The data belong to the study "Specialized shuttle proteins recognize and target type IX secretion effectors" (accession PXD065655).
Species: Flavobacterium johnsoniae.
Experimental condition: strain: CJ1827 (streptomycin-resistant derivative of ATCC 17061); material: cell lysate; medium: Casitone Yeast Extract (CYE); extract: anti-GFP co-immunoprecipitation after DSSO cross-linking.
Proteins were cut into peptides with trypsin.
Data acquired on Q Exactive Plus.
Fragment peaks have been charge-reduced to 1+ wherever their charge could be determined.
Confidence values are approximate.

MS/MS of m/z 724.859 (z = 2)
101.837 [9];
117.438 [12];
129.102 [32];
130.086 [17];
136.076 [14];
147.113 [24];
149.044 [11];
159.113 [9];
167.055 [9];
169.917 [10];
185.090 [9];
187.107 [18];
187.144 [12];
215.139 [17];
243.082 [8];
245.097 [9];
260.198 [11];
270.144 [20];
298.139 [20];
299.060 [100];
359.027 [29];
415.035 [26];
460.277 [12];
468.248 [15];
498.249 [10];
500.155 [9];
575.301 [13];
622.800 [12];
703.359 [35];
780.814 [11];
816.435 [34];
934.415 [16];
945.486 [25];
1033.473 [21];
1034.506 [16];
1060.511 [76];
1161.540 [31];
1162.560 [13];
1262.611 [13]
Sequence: VSTTDEIQDAELK
Est. probability: 99%
Modified residues: none
Elemental formula: C60H101N15O26
Matched intensity: 44%
Protein match: Glutamyl-tRNA synthetase (Fjoh_1005, A5FL88)
Species: Flavobacterium johnsoniae
Peak identities: 129.102 -> y1-H2O, 130.086 -> y1-NH3, 147.113 -> y1, 159.113 -> a2, 187.107 -> b2, 260.198 -> y2, 270.144 -> b3-H2O, 460.277 -> y4, 575.301 -> y5, 622.800 -> y11-H2O²⁺, 703.359 -> y6, 816.435 -> y7, 945.486 -> y8, 1060.511 -> y9, 1262.611 -> y11